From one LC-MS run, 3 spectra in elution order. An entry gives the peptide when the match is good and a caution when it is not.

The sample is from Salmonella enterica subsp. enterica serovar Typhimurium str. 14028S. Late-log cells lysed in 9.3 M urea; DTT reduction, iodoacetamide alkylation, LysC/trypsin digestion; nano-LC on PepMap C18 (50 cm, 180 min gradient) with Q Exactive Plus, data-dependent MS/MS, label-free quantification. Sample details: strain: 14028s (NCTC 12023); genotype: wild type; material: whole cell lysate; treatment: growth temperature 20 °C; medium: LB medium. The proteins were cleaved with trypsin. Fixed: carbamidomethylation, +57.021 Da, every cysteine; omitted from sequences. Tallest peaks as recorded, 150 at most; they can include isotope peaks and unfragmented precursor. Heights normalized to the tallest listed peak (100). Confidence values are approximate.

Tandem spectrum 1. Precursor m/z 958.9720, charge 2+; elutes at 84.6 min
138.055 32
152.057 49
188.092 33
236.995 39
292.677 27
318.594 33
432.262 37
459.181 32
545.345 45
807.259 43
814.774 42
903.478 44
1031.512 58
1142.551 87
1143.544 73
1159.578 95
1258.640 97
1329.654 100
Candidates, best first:
#1 VTDGSGAAVQEGQGDLWVK [90%]
Formula: C82H129N23O30
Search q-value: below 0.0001
Order taken from the database: V1-A7, E11-D15, W17-K19
Ion assignments: y_3 at 432.262 | y_4 at 545.345 | y_9 at 1031.512 | y_10 at 1159.578 | y_11 at 1258.640 | y_12 at 1329.654 | y_10-NH3 at 1142.551

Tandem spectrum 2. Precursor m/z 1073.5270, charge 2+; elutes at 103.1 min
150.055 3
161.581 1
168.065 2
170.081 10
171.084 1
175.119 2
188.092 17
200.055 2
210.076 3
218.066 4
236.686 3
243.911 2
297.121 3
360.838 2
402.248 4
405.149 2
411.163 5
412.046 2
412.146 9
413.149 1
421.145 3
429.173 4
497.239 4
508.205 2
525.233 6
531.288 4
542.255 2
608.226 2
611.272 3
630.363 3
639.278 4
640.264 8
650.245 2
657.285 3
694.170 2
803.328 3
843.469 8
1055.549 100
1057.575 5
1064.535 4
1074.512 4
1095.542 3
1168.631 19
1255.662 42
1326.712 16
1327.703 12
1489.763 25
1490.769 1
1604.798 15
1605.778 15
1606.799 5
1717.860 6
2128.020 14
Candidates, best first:
#1 QANDLDYASLPDNVVEQVR [99%]
Formula: C91H144N26O34
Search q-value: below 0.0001
Order taken from the database: Q1-D4, P11-D12, N13-V14, Q17-V18
Ion assignments: y_1 at 175.119 | y_3 at 402.248 | y_4 at 531.288 | y_5 at 630.363 | y_7 at 843.469 | y_9 at 1055.549 | y_10 at 1168.631 | y_11 at 1255.662 | y_12 at 1326.712 | y_13 at 1489.763 | y_14 at 1604.798 | b_4 at 429.173 | b_5 at 542.255 | b_6 at 657.285 | b_3-NH3 at 297.121 | b_4-H2O at 411.163 | b_4-NH3 at 412.146 | b_5-NH3 at 525.233 | b_6-H2O at 639.278 | b_6-NH3 at 640.264 | b_7-NH3 at 803.328 | b_4-NH3 iso1 at 413.149 | y_13 iso1 at 1490.769

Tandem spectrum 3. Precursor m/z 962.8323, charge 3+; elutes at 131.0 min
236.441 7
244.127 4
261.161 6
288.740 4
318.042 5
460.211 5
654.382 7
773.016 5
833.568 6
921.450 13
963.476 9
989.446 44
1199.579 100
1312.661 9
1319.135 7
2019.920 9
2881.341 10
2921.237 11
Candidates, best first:
#1 FINTMSQVPTITQLLPLPASEDDDLK [60%]
Ion assignments: y_9 at 989.446 | y_11 at 1199.579 | y_12 at 1312.661 | b_2 at 261.161 | b_8 at 921.450 | int PTITQL at 654.382